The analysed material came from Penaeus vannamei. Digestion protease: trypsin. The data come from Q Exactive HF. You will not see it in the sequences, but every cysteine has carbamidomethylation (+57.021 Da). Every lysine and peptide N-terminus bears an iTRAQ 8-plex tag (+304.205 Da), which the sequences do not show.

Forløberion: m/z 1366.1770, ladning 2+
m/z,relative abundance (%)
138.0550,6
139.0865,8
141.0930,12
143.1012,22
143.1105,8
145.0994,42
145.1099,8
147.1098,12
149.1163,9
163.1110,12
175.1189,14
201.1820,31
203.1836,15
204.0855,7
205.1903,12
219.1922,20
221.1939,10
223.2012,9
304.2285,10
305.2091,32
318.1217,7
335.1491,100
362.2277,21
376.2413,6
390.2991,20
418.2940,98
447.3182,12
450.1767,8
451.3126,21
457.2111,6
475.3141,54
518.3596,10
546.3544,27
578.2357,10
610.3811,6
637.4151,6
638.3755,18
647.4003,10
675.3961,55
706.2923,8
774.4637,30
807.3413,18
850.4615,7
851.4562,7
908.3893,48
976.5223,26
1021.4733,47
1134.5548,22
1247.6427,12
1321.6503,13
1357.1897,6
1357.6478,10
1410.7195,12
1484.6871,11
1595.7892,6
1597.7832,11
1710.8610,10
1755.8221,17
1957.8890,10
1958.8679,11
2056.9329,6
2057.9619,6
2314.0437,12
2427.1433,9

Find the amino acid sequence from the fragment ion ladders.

In neutral form, the 2+ precursor at m/z 1366.1770 has a mass of 2730.339 Da.

y series, read from the C-terminus, beginning at water plus a proton (19.018):
y1 175.1189: +156.1011 = R
y2 335.1491: +160.0302 = C(+57.02)
y3 450.1767: +115.0276 = D
y4 578.2357: +128.0590 = Q
y5 706.2923: +128.0566 = Q
y6 807.3413: +101.0490 = T
y7 908.3893: +101.0480 = T
y8 1021.4733: +113.0840 = L/I
y9 1134.5548: +113.0815 = L/I
y10 1247.6427: +113.0879 = L/I
y11 1410.7195: +163.0768 = Y
y13 1595.7892: +185.0697 = a gap, perhaps A + N, or G + Q
y14 1755.8221: +160.0329 = C(+57.02)
y16 1957.8890: +202.0669 = a gap, perhaps A + M, or D + S
y? 2314.0437: +356.1547 = an unassigned stretch
Intact peptide (MH+) less the final y ion: 417.30 = L/I with the terminal +304.21

b series, N-terminal end first, starting from the mass of a proton (1.007):
b1 418.2940: +417.2867 = L/I with the terminal +304.21
b2 475.3141: +57.0201 = G
b3 546.3544: +71.0403 = A
b4 675.3961: +129.0417 = E
b5 774.4637: +99.0676 = V
b7 976.5223: +202.0586 = a gap, perhaps A + M, or D + S
b? 1321.6503: +345.1280 = an unassigned stretch
b? 1597.7832: +276.1329 = a gap, perhaps L/I + Y
b? 1710.8610: +113.0778 = L/I

The steps fix LGAEV<202.0586>C<185.0697>YLLLTTQQDCR, where a mass stands for residues that they leave open. I and L are not distinguished.

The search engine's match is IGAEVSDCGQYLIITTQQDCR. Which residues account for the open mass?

202.0586 Da is SD, whose residues add up to 202.059.
185.0697 Da is GQ, whose residues add up to 185.080.
The peptide's calculated mass is 2730.326 Da.

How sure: 99%
Marked peaks:
175.1189  y1
318.1217  y2-NH3
335.1491  y2
390.2991  a1
418.2940  b1
447.3182  a2
450.1767  y3
475.3141  b2
518.3596  a3
546.3544  b3
578.2357  y4
647.4003  a4
675.3961  b4
706.2923  y5
774.4637  b5
807.3413  y6
908.3893  y7
976.5223  b7
1021.4733  y8
1134.5548  y9
1247.6427  y10
1321.6503  b10
1357.6478  prec-NH3²⁺
1410.7195  y11
1484.6871  b11
1595.7892  y13
1597.7832  b12
1710.8610  b13
1755.8221  y14
1957.8890  y16
2056.9329  y17
2314.0437  y20